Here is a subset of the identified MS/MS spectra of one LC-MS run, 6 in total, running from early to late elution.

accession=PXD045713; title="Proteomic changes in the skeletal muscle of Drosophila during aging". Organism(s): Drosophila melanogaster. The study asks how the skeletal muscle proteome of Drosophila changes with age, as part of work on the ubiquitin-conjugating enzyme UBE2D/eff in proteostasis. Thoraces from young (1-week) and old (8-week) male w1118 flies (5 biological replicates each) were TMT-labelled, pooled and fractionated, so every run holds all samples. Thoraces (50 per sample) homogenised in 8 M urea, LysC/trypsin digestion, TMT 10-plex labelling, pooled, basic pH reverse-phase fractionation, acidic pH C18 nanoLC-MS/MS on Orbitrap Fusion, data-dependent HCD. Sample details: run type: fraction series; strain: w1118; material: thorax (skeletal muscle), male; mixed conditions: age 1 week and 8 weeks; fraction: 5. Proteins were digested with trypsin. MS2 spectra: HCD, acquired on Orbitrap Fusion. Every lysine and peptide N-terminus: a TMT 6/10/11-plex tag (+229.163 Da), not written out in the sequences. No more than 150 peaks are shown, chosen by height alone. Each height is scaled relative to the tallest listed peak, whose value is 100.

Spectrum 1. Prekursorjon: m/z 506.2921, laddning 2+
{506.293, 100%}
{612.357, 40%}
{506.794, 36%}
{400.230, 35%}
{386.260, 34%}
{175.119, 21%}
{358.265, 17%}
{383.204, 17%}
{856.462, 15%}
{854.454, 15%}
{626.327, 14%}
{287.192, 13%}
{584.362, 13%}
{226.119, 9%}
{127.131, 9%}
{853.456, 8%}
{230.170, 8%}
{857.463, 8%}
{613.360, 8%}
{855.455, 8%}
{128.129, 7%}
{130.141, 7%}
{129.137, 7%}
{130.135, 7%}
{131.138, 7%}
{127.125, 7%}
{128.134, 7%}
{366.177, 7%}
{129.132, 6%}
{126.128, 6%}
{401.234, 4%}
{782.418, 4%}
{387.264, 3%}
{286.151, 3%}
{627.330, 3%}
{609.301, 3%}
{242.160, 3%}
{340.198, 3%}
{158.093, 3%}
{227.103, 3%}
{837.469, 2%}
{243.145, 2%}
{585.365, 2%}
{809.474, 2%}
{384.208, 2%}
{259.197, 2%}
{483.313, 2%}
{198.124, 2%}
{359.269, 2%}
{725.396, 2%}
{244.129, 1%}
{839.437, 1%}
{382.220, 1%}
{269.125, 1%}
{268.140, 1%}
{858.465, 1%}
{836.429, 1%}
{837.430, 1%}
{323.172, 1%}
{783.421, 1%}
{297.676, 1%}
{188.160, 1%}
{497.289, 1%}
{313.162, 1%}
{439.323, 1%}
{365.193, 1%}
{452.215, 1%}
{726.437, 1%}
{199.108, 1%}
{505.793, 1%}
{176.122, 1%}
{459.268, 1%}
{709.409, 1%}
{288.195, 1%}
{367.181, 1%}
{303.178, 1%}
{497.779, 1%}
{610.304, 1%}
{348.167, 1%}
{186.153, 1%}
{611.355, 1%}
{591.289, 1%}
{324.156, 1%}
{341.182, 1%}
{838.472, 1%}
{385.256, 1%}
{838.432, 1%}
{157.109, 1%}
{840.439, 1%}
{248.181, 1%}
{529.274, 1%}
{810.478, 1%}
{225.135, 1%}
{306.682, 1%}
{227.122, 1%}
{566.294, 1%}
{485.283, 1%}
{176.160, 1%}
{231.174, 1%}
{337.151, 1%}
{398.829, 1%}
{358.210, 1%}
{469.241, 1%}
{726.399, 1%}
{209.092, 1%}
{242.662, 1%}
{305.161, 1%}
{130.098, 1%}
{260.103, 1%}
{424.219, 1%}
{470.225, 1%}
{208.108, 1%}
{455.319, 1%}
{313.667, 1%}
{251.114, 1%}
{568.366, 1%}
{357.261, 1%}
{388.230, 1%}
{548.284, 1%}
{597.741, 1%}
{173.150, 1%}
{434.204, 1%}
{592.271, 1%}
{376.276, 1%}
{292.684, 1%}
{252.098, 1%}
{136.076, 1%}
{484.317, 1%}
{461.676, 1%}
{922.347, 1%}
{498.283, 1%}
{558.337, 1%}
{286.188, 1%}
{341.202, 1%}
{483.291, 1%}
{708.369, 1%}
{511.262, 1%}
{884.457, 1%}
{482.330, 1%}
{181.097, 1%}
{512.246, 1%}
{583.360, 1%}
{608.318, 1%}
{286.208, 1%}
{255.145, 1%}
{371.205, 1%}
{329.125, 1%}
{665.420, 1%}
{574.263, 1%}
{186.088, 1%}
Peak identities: y1 at 175.119, y2 at 303.178, y3 at 400.230, y4 at 529.274, y5 at 626.327, y6 at 725.396, b1 at 287.192, b2 at 386.260, b3 at 483.313, b4 at 612.357, b5 at 709.409, b6 at 837.469, y1-18 at 157.109, y1-17 at 158.093, y2-17 at 286.151, y3-18 at 382.220, y3-17 at 383.204, y4-18 at 511.262, y4-17 at 512.246, y5-18 at 608.318, y5-17 at 609.301, y6-17 at 708.369, a1 at 259.197, a2 at 358.265, a3 at 455.319, a4 at 584.362, a6 at 809.474, precursor-18^2+ at 497.289, precursor-17^2+ at 497.779, precursor^2+ at 506.293, int(PQ-28) at 198.124, int(PE-28) at 199.108, int(PE-18) at 209.092, int(PQ) at 226.119, int(PE) at 227.103, int(PEP) at 324.156, int(PEPQ) at 452.215, whole tag at 230.170, tag reporter at 126.128, tag reporter at 127.125, tag reporter at 127.131, tag reporter at 128.129, tag reporter at 128.134, tag reporter at 129.132, tag reporter at 129.137, tag reporter at 130.135, tag reporter at 130.141, tag reporter at 131.138, y1 isotope at 176.122, int(PQ) isotope at 227.122, whole tag isotope at 231.174, b1 isotope at 288.195, a2 isotope at 359.269, y3-17 isotope at 384.208, b2 isotope at 387.264, y3 isotope at 401.234, b3 isotope at 484.317, precursor-17^2+ isotope at 498.283, precursor^2+ isotope at 506.794, a4 isotope at 585.365, y5-17 isotope at 610.304, b4 isotope at 613.360, y5 isotope at 627.330, y6 isotope at 726.399, a6 isotope at 810.478, b6 isotope at 838.472
Peptide matches:
* GVPEPQR 0.99

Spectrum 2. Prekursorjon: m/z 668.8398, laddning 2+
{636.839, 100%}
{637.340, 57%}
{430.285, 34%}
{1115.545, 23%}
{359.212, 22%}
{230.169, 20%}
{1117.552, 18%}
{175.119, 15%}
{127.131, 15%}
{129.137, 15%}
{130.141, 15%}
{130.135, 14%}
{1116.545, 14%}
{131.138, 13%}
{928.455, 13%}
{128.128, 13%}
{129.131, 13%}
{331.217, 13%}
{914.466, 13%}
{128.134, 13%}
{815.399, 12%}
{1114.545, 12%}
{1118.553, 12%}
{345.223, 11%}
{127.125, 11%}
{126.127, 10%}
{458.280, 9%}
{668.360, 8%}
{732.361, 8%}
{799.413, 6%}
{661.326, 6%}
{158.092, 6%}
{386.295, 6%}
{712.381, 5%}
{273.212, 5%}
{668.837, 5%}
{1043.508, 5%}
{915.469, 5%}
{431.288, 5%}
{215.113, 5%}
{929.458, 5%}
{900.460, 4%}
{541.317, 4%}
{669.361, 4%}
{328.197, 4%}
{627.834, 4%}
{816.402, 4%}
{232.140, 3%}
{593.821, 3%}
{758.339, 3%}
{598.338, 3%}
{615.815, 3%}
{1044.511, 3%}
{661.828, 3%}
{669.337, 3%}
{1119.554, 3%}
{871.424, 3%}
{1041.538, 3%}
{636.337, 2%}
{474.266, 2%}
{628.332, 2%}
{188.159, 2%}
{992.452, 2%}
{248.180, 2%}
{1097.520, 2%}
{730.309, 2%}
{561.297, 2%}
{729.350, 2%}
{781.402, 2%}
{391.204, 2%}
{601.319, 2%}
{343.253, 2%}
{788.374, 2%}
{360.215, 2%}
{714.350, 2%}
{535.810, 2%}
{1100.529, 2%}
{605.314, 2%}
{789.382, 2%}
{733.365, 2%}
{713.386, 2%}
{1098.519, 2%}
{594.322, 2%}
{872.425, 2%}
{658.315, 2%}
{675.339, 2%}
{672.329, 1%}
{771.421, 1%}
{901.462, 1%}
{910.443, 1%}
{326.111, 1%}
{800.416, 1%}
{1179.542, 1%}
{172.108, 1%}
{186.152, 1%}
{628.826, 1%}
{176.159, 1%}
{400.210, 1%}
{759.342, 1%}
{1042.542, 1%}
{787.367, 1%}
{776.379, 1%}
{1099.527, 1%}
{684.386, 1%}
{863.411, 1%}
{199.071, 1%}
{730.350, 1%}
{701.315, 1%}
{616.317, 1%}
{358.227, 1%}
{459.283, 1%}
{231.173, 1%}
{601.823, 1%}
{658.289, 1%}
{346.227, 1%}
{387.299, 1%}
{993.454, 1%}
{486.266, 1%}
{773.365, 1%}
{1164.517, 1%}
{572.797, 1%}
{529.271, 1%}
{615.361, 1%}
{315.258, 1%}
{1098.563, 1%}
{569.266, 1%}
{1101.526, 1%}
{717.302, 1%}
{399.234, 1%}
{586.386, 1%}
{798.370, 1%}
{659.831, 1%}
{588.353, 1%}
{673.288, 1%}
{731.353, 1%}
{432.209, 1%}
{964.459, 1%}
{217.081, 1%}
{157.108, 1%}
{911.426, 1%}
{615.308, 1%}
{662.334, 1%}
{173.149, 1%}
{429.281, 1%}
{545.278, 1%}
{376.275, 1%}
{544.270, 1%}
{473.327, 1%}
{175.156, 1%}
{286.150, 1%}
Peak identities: y1 at 175.119, y2 at 232.140, y3 at 345.223, y4 at 474.266, y5 at 561.297, y6 at 675.339, y7 at 732.361, b1 at 359.212, b2 at 458.280, b3 at 605.314, b5 at 776.379, b6 at 863.411, b7 at 992.452, y1-18 at 157.108, y1-17 at 158.092, y2-17 at 215.113, y3-17 at 328.197, y5-17 at 544.270, y6-17 at 658.315, y7-18 at 714.350, y8-64 at 815.399, y9-64 at 914.466, b3-64 at 541.317, b4-64 at 598.338, b5-64 at 712.381, b6-64 at 799.413, b7-64 at 928.455, b8-64 at 1041.538, b9-64 at 1098.563, a1 at 331.217, a2 at 430.285, a7 at 964.459, precursor-64^2+ at 636.839, precursor-18^2+ at 659.831, precursor^2+ at 668.837, whole tag at 230.169, tag reporter at 126.127, tag reporter at 127.125, tag reporter at 127.131, tag reporter at 128.128, tag reporter at 128.134, tag reporter at 129.131, tag reporter at 129.137, tag reporter at 130.135, tag reporter at 130.141, tag reporter at 131.138, whole tag isotope at 231.173, y3 isotope at 346.227, b1 isotope at 360.215, a2 isotope at 431.288, b2 isotope at 459.283, precursor-64^2+ isotope at 637.340, precursor^2+ isotope at 669.337, b5-64 isotope at 713.386, y7 isotope at 733.365, b6-64 isotope at 800.416, y8-64 isotope at 816.402, y9-64 isotope at 915.469, b7-64 isotope at 929.458, b7 isotope at 993.454, b8-64 isotope at 1042.542
Peptide matches:
* EVM[Oxidation]GNSELGR 0.99

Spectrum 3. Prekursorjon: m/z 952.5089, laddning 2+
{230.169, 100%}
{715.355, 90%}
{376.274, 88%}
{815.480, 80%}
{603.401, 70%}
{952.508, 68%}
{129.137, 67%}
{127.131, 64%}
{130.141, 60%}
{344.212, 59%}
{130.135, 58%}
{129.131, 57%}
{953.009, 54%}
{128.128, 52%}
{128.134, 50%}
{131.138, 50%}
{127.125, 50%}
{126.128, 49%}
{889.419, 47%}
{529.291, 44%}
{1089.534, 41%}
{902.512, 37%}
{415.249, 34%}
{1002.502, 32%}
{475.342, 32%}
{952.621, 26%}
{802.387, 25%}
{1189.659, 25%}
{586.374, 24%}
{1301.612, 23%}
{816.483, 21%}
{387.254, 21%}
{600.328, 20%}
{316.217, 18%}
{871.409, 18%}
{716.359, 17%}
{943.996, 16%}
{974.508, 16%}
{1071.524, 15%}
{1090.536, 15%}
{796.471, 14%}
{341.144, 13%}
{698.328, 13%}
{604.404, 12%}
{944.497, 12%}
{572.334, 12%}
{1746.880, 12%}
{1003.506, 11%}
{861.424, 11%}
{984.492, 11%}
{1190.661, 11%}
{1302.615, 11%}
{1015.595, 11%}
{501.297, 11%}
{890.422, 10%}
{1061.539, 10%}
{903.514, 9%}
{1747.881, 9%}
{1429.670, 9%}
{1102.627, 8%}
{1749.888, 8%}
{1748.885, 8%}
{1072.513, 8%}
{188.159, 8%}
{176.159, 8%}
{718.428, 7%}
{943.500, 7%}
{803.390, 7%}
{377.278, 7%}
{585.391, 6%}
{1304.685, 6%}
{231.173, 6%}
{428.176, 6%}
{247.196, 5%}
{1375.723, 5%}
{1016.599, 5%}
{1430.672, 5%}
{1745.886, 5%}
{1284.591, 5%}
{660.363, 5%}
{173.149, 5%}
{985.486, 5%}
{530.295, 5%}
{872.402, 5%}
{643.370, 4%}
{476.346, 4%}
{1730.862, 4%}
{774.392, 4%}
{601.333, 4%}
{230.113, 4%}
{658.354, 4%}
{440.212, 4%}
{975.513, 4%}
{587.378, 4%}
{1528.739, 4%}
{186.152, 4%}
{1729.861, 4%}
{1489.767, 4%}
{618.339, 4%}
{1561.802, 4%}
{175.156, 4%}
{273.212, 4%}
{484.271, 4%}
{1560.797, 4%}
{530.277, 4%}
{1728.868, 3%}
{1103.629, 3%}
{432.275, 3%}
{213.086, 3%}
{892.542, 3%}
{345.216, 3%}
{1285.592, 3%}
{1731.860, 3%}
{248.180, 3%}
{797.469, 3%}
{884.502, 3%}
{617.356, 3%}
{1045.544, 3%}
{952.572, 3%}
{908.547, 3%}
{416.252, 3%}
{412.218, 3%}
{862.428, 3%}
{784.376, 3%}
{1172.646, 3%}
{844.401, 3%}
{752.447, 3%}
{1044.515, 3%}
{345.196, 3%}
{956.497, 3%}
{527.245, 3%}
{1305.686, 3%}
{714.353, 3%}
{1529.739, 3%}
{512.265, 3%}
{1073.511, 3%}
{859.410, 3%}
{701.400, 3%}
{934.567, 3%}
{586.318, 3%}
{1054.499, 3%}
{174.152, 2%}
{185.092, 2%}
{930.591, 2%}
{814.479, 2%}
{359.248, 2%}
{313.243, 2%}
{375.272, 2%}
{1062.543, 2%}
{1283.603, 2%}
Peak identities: y1 at 376.274, y2 at 475.342, y3 at 603.401, y4 at 718.428, y5 at 815.480, y6 at 902.512, y7 at 1015.595, y8 at 1102.627, y9 at 1189.659, y10 at 1304.685, y11 at 1375.723, y12 at 1489.767, y13 at 1560.797, b1 at 344.212, b2 at 415.249, b3 at 529.291, b4 at 600.328, b5 at 715.355, b6 at 802.387, b7 at 889.419, b8 at 1002.502, b9 at 1089.534, b11 at 1301.612, b12 at 1429.670, b13 at 1528.739, y1-17 at 359.248, y3-18 at 585.391, y3-17 at 586.374, y4-17 at 701.400, y6-18 at 884.502, b3-17 at 512.265, b5-17 at 698.328, b6-18 at 784.376, b7-18 at 871.409, b8-18 at 984.492, b9-18 at 1071.524, b9-17 at 1072.513, b11-18 at 1283.603, b11-17 at 1284.591, a1 at 316.217, a2 at 387.254, a3 at 501.297, a4 at 572.334, a6 at 774.392, a7 at 861.424, a8 at 974.508, a9 at 1061.539, precursor-18^2+ at 943.500, precursor-17^2+ at 943.996, precursor^2+ at 952.508, int(SP) at 185.092, int(PD) at 213.086, int(PDQ) at 341.144, int(SPDQ) at 428.176, int(PDQV) at 440.212, whole tag at 230.169, tag reporter at 126.128, tag reporter at 127.125, tag reporter at 127.131, tag reporter at 128.128, tag reporter at 128.134, tag reporter at 129.131, tag reporter at 129.137, tag reporter at 130.135, tag reporter at 130.141, tag reporter at 131.138, whole tag isotope at 231.173, b1 isotope at 345.216, y1 isotope at 377.278, b2 isotope at 416.252, y2 isotope at 476.346, b3 isotope at 530.295, y3-17 isotope at 587.378, b4 isotope at 601.333, y3 isotope at 604.404, b5 isotope at 716.359, b6 isotope at 803.390, y5 isotope at 816.483, a7 isotope at 862.428, b7 isotope at 890.422, y6 isotope at 903.514, precursor-17^2+ isotope at 944.497, precursor^2+ isotope at 953.009, a8 isotope at 975.513, b8 isotope at 1003.506, y7 isotope at 1016.599, a9 isotope at 1062.543, b9-17 isotope at 1073.511, b9 isotope at 1090.536, y8 isotope at 1103.629, y9 isotope at 1190.661, b11-17 isotope at 1285.592, b11 isotope at 1302.615, y10 isotope at 1305.686, b12 isotope at 1430.672, b13 isotope at 1529.739, y13 isotope at 1561.802
Peptide matches:
* NANADSSLSPDQVK 0.99

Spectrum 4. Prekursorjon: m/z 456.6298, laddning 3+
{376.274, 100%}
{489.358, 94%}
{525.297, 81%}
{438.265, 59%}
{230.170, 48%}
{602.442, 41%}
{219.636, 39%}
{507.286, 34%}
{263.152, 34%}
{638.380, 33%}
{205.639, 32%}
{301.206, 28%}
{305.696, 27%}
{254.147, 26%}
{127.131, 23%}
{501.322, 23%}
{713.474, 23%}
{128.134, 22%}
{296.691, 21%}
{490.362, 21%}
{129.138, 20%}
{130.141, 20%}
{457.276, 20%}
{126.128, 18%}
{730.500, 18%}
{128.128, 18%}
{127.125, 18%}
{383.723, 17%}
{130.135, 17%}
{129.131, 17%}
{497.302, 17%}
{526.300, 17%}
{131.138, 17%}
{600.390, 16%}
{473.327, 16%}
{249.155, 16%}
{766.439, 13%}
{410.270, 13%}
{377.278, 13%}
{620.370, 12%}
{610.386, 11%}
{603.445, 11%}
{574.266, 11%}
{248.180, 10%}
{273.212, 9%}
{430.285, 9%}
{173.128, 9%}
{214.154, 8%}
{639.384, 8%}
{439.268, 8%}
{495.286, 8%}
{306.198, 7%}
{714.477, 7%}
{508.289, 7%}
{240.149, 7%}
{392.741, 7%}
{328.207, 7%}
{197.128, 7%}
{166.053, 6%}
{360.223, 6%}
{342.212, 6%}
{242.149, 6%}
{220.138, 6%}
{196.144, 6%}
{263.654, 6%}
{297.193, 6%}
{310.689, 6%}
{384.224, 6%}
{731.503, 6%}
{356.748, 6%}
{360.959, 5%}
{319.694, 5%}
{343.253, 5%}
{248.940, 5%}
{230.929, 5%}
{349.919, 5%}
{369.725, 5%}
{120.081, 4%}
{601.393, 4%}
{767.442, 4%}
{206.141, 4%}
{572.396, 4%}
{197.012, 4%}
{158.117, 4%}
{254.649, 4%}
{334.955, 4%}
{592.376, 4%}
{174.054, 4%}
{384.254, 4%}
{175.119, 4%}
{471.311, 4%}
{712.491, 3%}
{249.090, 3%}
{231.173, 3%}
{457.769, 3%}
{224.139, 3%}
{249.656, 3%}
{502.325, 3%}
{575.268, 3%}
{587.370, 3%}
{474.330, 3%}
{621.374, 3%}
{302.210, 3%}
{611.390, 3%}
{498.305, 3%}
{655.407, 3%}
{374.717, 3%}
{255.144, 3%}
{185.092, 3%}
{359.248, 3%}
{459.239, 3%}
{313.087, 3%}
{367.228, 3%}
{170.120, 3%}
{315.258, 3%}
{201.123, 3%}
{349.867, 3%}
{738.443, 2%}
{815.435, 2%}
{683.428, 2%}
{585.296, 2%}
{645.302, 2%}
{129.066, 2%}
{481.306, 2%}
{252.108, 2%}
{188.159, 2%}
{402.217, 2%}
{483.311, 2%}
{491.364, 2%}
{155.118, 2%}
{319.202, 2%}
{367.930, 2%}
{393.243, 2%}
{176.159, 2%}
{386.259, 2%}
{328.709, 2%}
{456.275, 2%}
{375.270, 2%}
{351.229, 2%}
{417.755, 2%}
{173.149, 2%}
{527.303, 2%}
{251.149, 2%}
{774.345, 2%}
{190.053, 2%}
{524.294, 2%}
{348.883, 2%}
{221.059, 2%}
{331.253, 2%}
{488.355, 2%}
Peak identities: y1 at 376.274, y2 at 489.358, y3 at 602.442, y4 at 730.500, b1 at 301.206, b2 at 438.265, b2^2+ at 219.636, b3 at 525.297, b3^2+ at 263.152, b4 at 638.380, b4^2+ at 319.694, b5 at 766.439, b5^2+ at 383.723, y1-17 at 359.248, y4-18 at 712.491, y4-17 at 713.474, b3-18 at 507.286, b3-18^2+ at 254.147, b4-18 at 620.370, b4-18^2+ at 310.689, b5-18^2+ at 374.717, a1 at 273.212, a2 at 410.270, a3 at 497.302, a4 at 610.386, a5 at 738.443, int(SI-28) at 173.128, int(SI) at 201.123, int(IQ-28) at 214.154, int(IQ) at 242.149, whole tag at 230.170, tag reporter at 126.128, tag reporter at 127.125, tag reporter at 127.131, tag reporter at 128.128, tag reporter at 128.134, tag reporter at 129.131, tag reporter at 129.138, tag reporter at 130.135, tag reporter at 130.141, tag reporter at 131.138, b2^2+ isotope at 220.138, whole tag isotope at 231.173, b3-18^2+ isotope at 254.649, b3^2+ isotope at 263.654, b1 isotope at 302.210, y1 isotope at 377.278, b5^2+ isotope at 384.224, b2 isotope at 439.268, y2 isotope at 490.362, y2 2nd isotope at 491.364, a3 isotope at 498.305, b3-18 isotope at 508.289, b3 isotope at 526.300, b3 2nd isotope at 527.303, y3 isotope at 603.445, a4 isotope at 611.390, b4-18 isotope at 621.374, b4 isotope at 639.384, y4-17 isotope at 714.477, y4 isotope at 731.503, b5 isotope at 767.442
Peptide matches:
* AHSIQIIK 0.99

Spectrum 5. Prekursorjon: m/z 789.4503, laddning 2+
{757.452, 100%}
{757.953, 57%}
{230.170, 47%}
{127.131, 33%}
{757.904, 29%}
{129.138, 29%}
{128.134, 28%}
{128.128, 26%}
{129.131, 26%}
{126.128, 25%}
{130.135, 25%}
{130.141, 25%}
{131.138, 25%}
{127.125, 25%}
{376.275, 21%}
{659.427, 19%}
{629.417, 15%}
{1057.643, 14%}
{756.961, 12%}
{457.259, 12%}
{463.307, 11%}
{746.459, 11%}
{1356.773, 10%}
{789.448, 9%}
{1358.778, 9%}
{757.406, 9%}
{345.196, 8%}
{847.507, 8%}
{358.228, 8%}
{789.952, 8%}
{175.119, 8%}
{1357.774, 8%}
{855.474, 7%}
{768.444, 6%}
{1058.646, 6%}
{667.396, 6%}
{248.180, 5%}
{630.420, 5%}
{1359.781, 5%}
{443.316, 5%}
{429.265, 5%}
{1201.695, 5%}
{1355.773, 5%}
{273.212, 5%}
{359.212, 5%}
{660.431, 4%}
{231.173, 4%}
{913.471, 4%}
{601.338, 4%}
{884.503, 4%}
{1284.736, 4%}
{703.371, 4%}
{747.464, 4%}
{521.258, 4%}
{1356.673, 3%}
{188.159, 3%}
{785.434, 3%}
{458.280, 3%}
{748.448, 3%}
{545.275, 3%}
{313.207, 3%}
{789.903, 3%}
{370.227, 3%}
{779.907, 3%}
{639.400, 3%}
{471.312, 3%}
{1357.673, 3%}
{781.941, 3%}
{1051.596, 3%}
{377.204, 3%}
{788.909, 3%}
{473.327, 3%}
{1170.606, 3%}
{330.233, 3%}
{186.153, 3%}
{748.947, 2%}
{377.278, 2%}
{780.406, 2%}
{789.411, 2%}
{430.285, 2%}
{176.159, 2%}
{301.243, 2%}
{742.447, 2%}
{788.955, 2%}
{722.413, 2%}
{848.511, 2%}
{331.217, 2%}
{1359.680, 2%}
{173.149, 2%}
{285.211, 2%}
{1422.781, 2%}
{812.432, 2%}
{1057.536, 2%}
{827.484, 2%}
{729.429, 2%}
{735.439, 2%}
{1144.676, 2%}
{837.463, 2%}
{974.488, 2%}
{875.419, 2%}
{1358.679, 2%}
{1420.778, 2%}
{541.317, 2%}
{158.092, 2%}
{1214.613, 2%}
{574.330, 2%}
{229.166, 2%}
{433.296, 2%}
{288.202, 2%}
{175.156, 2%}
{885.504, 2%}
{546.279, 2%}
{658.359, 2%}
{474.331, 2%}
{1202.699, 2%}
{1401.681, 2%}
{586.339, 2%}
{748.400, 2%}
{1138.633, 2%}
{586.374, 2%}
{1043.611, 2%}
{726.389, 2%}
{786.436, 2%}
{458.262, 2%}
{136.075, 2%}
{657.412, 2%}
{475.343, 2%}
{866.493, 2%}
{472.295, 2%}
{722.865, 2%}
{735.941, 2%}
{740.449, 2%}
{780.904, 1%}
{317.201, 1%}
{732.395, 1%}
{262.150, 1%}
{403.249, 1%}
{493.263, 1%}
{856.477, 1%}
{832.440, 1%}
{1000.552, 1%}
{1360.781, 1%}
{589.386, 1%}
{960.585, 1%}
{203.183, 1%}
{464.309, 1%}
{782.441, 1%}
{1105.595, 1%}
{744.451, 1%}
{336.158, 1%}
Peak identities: y1 at 376.275, y2 at 463.307, y4 at 659.427, y5 at 746.459, y6 at 847.507, y7 at 960.585, y8 at 1057.643, y9 at 1144.676, y10 at 1201.695, b1 at 377.204, b3 at 521.258, b6 at 832.440, y5-17 at 729.429, b2-64 at 370.227, b3-64 at 457.259, b5-64 at 667.396, b6-64 at 768.444, b7-64 at 855.474, b9-64 at 1051.596, b10-64 at 1138.633, a3 at 493.263, precursor-64^2+ at 757.452, precursor^2+ at 789.448, whole tag at 230.170, tag reporter at 126.128, tag reporter at 127.125, tag reporter at 127.131, tag reporter at 128.128, tag reporter at 128.134, tag reporter at 129.131, tag reporter at 129.138, tag reporter at 130.135, tag reporter at 130.141, tag reporter at 131.138, whole tag isotope at 231.173, y1 isotope at 377.278, b3-64 isotope at 458.262, y2 isotope at 464.309, y4 isotope at 660.431, y5 isotope at 747.464, precursor-64^2+ isotope at 757.953, precursor^2+ isotope at 789.952, y6 isotope at 848.511, b7-64 isotope at 856.477, y8 isotope at 1058.646, y10 isotope at 1202.699
Peptide matches:
* M[Oxidation]GSPLTSPVSK 0.99

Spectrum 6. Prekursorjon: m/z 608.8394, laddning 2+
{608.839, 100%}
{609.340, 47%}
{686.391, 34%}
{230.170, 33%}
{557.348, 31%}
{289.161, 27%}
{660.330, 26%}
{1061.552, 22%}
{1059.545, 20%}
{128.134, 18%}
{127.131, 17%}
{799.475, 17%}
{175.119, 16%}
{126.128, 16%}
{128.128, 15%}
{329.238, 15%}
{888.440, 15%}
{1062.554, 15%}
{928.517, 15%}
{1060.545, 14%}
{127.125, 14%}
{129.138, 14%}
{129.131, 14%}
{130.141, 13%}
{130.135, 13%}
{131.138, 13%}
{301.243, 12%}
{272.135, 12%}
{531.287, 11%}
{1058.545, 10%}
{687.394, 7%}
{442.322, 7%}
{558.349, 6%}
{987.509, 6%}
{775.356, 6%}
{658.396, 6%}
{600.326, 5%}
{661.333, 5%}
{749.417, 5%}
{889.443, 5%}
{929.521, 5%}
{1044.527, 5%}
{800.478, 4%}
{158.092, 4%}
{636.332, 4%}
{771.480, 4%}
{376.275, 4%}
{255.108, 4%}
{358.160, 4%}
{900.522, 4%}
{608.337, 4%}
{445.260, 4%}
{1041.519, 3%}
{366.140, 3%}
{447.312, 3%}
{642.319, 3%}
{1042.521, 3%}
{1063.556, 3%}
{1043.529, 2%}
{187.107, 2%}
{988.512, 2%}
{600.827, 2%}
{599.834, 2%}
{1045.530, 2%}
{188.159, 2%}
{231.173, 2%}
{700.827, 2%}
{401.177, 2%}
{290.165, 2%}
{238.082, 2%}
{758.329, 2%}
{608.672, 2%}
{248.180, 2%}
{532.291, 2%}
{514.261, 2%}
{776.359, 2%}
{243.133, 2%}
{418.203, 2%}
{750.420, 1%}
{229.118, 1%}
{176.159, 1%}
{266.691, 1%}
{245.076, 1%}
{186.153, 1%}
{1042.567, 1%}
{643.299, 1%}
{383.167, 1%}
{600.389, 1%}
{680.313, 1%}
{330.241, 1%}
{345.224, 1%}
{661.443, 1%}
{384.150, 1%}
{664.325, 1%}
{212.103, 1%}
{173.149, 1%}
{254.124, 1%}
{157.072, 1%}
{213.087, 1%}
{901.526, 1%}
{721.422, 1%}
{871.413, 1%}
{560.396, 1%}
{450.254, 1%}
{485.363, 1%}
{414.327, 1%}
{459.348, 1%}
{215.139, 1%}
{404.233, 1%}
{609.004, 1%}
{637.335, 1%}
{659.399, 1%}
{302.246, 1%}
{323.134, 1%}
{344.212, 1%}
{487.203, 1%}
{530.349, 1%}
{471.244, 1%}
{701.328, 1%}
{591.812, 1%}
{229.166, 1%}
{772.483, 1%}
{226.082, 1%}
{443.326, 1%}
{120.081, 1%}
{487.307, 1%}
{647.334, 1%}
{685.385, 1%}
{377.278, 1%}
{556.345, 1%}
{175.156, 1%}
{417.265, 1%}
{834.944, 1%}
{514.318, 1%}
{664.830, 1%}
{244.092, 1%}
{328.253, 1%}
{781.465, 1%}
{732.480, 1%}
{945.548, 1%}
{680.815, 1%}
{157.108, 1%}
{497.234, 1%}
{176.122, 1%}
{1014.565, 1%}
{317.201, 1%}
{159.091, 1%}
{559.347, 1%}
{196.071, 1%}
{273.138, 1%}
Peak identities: y1 at 175.119, y2 at 289.161, y3 at 418.203, y4 at 531.287, y5 at 660.330, y6 at 775.356, y7 at 888.440, b1 at 329.238, b2 at 442.322, b3 at 557.348, b4 at 686.391, b5 at 799.475, b6 at 928.517, b7 at 1042.567, y1-18 at 157.108, y1-17 at 158.092, y2-17 at 272.135, y3-17 at 401.177, y4-17 at 514.261, y5-18 at 642.319, y5-17 at 643.299, y6-17 at 758.329, y7-17 at 871.413, b5-18 at 781.465, a1 at 301.243, a2 at 414.327, a4 at 658.396, a5 at 771.480, a6 at 900.522, a7 at 1014.565, precursor-18^2+ at 599.834, precursor-17^2+ at 600.326, precursor^2+ at 608.839, int(EL-28) at 215.139, int(EN-18) at 226.082, int(LD) at 229.118, int(EL) at 243.133, int(EN) at 244.092, int(DE) at 245.076, int(LDE) at 358.160, int(LDEL) at 471.244, int(DELE) at 487.203, whole tag at 230.170, tag reporter at 126.128, tag reporter at 127.125, tag reporter at 127.131, tag reporter at 128.128, tag reporter at 128.134, tag reporter at 129.131, tag reporter at 129.138, tag reporter at 130.135, tag reporter at 130.141, tag reporter at 131.138, y1 isotope at 176.122, whole tag isotope at 231.173, y2-17 isotope at 273.138, y2 isotope at 290.165, a1 isotope at 302.246, b1 isotope at 330.241, b2 isotope at 443.326, y4 isotope at 532.291, b3 isotope at 558.349, precursor-17^2+ isotope at 600.827, precursor^2+ isotope at 609.340, a4 isotope at 659.399, y5 isotope at 661.333, b4 isotope at 687.394, a5 isotope at 772.483, y6 isotope at 776.359, b5 isotope at 800.478, y7 isotope at 889.443, a6 isotope at 901.526, b6 isotope at 929.521
Peptide matches:
* VLDELENR 0.99